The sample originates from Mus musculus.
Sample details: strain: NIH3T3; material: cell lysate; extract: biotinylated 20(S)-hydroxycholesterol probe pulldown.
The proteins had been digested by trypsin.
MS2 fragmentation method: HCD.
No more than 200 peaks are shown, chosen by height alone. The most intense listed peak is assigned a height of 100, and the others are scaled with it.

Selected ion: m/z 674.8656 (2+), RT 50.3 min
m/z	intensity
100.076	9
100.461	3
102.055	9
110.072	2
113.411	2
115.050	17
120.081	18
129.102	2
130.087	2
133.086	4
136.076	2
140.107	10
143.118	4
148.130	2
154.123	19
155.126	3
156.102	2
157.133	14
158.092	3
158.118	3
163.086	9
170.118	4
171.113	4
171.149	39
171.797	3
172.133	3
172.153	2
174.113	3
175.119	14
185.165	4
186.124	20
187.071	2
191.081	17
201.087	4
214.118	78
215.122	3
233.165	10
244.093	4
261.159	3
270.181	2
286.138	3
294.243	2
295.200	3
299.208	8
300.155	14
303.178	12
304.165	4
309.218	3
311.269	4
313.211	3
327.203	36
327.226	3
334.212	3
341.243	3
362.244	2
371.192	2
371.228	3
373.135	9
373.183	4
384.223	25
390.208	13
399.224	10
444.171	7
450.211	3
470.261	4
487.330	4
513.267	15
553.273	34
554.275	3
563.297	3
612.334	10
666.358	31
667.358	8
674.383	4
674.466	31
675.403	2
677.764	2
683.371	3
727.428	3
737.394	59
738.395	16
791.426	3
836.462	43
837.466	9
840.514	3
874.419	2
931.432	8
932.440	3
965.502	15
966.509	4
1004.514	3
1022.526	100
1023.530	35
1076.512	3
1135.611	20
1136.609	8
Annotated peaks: y1 +R 175.119, y3 +GA 303.178, y4 +S 390.208, y5 +Y 553.273, y6 +L 666.358, y7 +A 737.394, y8 +V 836.462, y9 +E 965.502, y10 +G 1022.526, y11 +L 1135.611, b1 +[+43.0058]-A 115.050, b2 +V 214.118, b3 +L 327.203, b4 +G 384.223, b5 +E 513.267, b6 +V 612.334, b7 +A 683.371, y1-NH3 158.092, y4-NH3 373.183, y10-H2O 1004.514, a2 186.124, a3 299.208, int. LG-CO 143.118, int. LG 171.113, int. GE 187.071, int. VLG 270.181, int. GEV 286.138, int. LGE 300.155, int. VLGE 399.224, Imm-E 102.055, Imm-Y 136.076, b2 isotope 215.122, y5 isotope 554.275, y6 isotope 667.358, y7 isotope 738.395, y8 isotope 837.466, y9 isotope 966.509, y10 isotope 1023.530, y11 isotope 1136.609
Suggested sequence: [+43.0058]-AVLGEVALYSGAR (confidence 90%)
PTMs: carbamylation on the N-terminus
Precursor error: +1.5 ppm
Share of listed intensity explained: 68%
Bonds covered: 11 of 12
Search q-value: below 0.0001
From protein: Valine--tRNA ligase (Vars1, Q9Z1Q9)
Residues: 202-214